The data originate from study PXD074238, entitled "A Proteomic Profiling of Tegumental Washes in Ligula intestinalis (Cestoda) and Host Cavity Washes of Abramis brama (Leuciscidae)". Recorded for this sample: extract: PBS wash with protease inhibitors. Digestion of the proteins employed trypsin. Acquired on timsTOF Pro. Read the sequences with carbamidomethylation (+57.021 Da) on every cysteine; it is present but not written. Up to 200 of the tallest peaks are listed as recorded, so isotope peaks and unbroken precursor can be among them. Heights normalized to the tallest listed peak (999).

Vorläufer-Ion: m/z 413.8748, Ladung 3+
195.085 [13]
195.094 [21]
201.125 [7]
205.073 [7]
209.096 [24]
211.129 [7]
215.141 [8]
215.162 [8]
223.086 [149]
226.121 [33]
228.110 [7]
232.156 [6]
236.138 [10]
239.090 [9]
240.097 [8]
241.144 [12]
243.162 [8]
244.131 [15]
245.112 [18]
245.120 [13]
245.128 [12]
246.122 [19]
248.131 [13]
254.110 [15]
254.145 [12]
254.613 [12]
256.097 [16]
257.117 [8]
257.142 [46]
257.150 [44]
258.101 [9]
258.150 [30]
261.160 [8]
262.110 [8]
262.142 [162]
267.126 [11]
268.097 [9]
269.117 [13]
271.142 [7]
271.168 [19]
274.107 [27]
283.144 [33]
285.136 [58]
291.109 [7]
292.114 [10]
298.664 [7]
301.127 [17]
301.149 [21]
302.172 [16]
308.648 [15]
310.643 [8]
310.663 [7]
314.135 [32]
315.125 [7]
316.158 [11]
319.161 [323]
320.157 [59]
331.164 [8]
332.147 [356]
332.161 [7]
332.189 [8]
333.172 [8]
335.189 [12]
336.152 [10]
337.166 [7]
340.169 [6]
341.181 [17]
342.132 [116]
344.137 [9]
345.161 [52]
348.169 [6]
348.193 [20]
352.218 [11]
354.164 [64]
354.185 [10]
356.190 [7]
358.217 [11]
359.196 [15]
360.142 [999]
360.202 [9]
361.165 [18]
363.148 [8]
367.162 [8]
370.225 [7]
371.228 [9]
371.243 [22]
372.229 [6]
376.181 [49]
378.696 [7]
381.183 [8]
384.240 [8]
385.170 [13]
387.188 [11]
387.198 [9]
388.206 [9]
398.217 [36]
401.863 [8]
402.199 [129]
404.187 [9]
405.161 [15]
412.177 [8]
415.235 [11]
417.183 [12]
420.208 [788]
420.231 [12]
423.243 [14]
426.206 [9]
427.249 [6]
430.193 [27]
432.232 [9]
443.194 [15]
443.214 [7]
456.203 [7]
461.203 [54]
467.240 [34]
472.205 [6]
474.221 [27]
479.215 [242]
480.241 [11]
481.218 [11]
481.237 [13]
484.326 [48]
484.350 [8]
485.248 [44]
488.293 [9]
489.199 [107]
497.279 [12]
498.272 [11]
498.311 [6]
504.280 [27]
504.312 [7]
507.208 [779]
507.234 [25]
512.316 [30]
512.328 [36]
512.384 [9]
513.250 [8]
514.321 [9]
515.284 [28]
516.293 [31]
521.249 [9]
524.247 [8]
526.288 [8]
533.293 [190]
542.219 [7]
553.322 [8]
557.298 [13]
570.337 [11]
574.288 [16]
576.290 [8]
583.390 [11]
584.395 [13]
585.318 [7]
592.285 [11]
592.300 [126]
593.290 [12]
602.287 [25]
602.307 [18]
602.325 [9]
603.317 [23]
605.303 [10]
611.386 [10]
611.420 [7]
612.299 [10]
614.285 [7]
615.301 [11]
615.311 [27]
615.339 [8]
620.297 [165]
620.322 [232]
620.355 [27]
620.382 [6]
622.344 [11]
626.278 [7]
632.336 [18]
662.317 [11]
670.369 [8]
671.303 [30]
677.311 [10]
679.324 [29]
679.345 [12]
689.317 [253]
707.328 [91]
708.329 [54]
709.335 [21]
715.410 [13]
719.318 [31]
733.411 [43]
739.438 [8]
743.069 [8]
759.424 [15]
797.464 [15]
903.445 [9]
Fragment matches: 262.14 is y2 +DK | 319.16 is y3 +G | 420.21 is y4 +T | 533.29 is y5 +I | 620.32 is y6 +S | 310.66 is y6^2 | 733.41 is y7 +L | 223.09 is b2 +[+27.9949]-GH | 360.14 is b3 +H | 507.21 is b4 +F | 254.11 is b4^2 | 620.30 is b5 +L | 707.33 is b6 +S | 354.16 is b6^2 | 244.13 is y2-H2O | 245.11 is y2-NH3 | 301.15 is y3-H2O | 402.20 is y4-H2O | 515.28 is y5-H2O | 602.31 is y6-H2O | 715.41 is y7-H2O | 432.23 is y8-NH3^2 | 205.07 is b2-H2O | 342.13 is b3-H2O | 489.20 is b4-H2O | 602.29 is b5-H2O | 689.32 is b6-H2O | 345.16 is b6-H2O^2 | 903.45 is b8-H2O | 195.09 is a2 | 332.15 is a3 | 479.22 is a4 | 592.30 is a5 | 201.13 is int(LS) | 215.14 is int(IT) | 257.14 is int(HF-CO) | 261.16 is int(FL) | 285.14 is int(HF) | 302.17 is int(SIT) | 348.19 is int(FLS) | 359.20 is int(SITG) | 387.19 is int(ITGD) | 398.22 is int(HFL) | 485.25 is int(HFLS) | 708.33 is b6 M+1 | 709.34 is b6 M+2
Ranking:
1. [+27.9949]-GHHFLSITGDK, 90%
Calculated mass: 1238.6044 Da | Intensity explained: 74% | Precursor neutral mass: 1238.603 Da | Order not fixed by the main ion series: G1-H2, D10-K11